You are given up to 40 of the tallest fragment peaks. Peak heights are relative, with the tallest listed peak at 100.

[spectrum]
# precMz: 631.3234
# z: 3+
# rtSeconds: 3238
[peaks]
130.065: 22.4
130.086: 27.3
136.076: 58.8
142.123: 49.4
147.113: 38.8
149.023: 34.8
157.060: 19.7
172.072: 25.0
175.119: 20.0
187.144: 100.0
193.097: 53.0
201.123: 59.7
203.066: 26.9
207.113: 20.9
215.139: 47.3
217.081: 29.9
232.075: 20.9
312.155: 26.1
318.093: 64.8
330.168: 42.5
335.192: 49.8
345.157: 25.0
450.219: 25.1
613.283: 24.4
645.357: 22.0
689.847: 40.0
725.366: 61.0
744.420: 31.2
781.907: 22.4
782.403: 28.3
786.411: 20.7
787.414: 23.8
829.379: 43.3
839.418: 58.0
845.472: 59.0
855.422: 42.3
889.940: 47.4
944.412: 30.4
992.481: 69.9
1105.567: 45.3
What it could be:
  ITDIAC(+57.02)LLHNKYDSTK (confident, 99%)
Modifications: carbamidomethylation on C6; Explained intensity: 63%; Precursor neutral mass: 1890.948 Da; Order taken from the database: C6-L7, N10-K11, S14-T15
Fragment annotation:
  147.11 y1
  335.19 y3
  450.22 y4
  613.28 y5
  855.42 y7
  992.48 y8
  1105.57 y9
  689.85 y11^2
  725.37 y12^2
  781.91 y13^2
  839.42 y14^2
  889.94 y15^2
  215.14 b2
  330.17 b3
  787.41 b7
  130.09 y1-17
  312.16 b3-18
  187.14 a2
  203.07 DS internal
  217.08 TD internal
  232.08 AC(+57.02) internal
  345.16 IAC(+57.02) internal
  136.08 immonium Y
  782.40 y13^2 13C

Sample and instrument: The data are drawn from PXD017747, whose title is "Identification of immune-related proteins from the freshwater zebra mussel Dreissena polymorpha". Sample origin: Dreissena polymorpha. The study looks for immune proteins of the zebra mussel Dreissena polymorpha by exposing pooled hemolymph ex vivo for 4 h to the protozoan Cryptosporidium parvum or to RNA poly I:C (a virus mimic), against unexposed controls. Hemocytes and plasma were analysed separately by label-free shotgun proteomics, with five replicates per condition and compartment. Digestion of the proteins employed trypsin. Instrument used: Q Exactive HF.